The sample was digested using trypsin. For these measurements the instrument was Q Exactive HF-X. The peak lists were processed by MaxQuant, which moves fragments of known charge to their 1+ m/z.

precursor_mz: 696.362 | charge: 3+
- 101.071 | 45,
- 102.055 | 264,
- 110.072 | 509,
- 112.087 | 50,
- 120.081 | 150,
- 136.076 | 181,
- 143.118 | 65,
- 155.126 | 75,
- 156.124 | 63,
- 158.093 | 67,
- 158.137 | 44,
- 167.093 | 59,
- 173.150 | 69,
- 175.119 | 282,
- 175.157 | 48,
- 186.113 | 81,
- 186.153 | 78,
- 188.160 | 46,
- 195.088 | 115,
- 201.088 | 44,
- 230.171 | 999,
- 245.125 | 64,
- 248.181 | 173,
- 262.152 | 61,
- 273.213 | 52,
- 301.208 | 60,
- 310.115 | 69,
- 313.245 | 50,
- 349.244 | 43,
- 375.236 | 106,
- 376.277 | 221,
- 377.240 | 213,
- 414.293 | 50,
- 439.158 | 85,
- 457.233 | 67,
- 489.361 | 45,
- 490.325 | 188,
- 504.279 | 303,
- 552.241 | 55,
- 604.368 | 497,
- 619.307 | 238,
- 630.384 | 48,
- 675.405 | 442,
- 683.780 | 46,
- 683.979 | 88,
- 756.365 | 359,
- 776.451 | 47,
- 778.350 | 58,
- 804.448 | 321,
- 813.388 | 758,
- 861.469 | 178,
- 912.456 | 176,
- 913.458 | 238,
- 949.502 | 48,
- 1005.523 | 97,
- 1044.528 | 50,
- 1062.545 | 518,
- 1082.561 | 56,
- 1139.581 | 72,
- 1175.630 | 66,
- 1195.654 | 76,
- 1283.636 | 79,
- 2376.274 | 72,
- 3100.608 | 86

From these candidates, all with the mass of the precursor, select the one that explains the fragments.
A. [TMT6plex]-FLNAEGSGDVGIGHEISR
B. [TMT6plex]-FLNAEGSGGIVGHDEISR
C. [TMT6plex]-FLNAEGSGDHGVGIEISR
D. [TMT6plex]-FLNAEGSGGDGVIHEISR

Option B, [TMT6plex]-FLNAEGSGGIVGHDEISR. The b and y ion matches total 15 for A, 20 for B, 15 for C and 16 for D.

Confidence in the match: 99%
Identified fragments: 175.119 is y_1, 262.152 is y_2, 375.236 is y_3, 504.279 is y_4, 619.307 is y_5, 756.365 is y_6, 813.388 is y_7, 912.456 is y_8, 1082.561 is y_10, 1139.581 is y_11, 1283.636 is y_13, 377.240 is b_1, 490.325 is b_2, 604.368 is b_3, 675.405 is b_4, 804.448 is b_5, 861.469 is b_6, 1005.523 is b_8, 1062.545 is b_9, 1175.630 is b_10, 158.093 is y_1-NH3, 245.125 is y_2-NH3, 1044.528 is b_9-H2O, 349.244 is a_1, 776.451 is a_5, 167.093 is GH-CO internal, 195.088 is GH internal, 201.088 is AE internal, 310.115 is GHD internal, 439.158 is GHDE internal, 102.055 is immonium E, 110.072 is immonium H, 112.087 is immonium R-NH3, 120.081 is immonium F, 230.171 is whole tag